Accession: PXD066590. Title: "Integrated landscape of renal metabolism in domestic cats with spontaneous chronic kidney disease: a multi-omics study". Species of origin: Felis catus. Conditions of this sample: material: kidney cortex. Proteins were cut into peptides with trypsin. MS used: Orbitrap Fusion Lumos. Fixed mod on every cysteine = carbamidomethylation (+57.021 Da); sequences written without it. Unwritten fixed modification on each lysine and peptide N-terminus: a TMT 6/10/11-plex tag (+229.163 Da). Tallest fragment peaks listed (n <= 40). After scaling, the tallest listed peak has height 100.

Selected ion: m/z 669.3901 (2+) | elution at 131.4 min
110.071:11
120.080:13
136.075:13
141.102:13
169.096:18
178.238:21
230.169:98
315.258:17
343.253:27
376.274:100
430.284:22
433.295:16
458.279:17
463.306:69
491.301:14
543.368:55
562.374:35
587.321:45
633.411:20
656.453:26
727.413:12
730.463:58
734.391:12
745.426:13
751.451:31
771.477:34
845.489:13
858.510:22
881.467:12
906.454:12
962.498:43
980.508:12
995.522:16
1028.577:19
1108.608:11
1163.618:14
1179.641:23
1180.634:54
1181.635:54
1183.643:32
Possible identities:
1. LEDFLDK [near certain]
Formula: C56[13C]8H102N10[15N]2O18
Calculated monoisotopic mass: 1336.7644 Da
Intensity explained: 36%
Organism: Felis catus
Annotation:
  376.27 y1
  230.17 cleaved tag
  587.32 b3
  962.50 b6
  751.45 y4
  343.25 b1
  315.26 a1
  995.52 y6
  491.30 y2
  120.08 imm. F
  734.39 b4